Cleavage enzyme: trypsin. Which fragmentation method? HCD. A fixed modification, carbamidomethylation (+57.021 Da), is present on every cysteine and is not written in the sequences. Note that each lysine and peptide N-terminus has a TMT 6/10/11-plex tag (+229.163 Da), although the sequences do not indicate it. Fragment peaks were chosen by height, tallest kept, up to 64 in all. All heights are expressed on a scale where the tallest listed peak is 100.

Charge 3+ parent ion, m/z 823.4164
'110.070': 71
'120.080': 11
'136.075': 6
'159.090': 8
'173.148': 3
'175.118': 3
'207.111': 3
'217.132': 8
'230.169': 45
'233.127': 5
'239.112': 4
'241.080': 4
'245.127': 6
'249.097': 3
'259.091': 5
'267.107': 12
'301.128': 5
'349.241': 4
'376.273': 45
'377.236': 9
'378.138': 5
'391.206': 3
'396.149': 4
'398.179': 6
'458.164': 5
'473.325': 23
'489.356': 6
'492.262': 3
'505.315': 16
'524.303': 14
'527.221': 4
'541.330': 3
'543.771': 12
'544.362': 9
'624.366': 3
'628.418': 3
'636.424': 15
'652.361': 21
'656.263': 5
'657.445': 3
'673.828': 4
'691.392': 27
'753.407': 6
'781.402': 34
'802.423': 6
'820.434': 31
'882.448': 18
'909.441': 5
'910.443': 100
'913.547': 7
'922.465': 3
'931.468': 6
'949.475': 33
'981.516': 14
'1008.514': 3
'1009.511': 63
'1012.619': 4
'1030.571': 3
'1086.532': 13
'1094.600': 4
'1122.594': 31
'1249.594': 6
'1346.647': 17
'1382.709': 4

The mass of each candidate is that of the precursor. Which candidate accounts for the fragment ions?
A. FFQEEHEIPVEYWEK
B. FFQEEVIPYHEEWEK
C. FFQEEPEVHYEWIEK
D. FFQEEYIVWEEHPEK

Choice B, FFQEEVIPYHEEWEK. Ion matches (b and y): 9 for A, 18 for B, 7 for C and 7 for D.

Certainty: confident
Peak annotations:
110.070 → Imm-H
120.080 → Imm-F
136.075 → Imm-Y
159.090 → Imm-W
230.169 → tag ion
239.112 → internal HE-CO
241.080 → internal EE-H2O
249.097 → internal HE-H2O
259.091 → internal EE
267.107 → internal HE
301.128 → internal YH
349.241 → a(1)
376.273 → y(1)
377.236 → b(1)
378.138 → internal HEE-H2O
396.149 → internal HEE
398.179 → internal PYH
505.315 → y(2)
524.303 → b(2)
527.221 → internal PYHE
543.771 → y(6)²⁺
624.366 → a(3)
652.361 → b(3)
656.263 → internal PYHEE
673.828 → y(8)²⁺
691.392 → y(3)
753.407 → a(4)
781.402 → b(4)
802.423 → y(4)-H2O
820.434 → y(4)
882.448 → a(5)
910.443 → b(5)
931.468 → y(5)-H2O
949.475 → y(5)
981.516 → a(6)
1009.511 → b(6)
1086.532 → y(6)
1094.600 → a(7)
1122.594 → b(7)
1249.594 → y(7)
1346.647 → y(8)
1382.709 → b(9)